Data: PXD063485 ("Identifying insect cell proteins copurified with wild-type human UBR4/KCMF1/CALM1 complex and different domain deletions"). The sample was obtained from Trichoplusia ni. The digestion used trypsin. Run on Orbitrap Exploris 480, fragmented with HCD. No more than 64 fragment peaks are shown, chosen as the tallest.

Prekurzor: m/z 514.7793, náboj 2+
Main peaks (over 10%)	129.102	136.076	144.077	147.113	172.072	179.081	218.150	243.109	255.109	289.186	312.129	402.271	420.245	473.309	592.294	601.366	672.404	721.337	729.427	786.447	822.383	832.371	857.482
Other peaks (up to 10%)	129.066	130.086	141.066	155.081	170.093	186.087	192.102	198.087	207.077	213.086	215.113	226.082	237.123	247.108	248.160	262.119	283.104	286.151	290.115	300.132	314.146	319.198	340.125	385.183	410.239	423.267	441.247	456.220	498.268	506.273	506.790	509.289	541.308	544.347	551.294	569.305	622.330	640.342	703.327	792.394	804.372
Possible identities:
  [Carbamidomethyl]-GGAGGAGAALAAK (0.65)
  other (0.35)
Fragment annotation: 147.113 y1, 218.150 y2, 289.186 y3, 402.271 y4, 473.309 y5, 544.347 y6, 601.366 y7, 672.404 y8, 729.427 y9, 786.447 y10, 857.482 y11, 172.072 b2, 243.109 b3, 300.132 b4, 129.102 y1-H2O, 130.086 y1-NH3, 144.077 a2, 215.113 a3, 129.066 internal-GA, 186.087 internal-GAG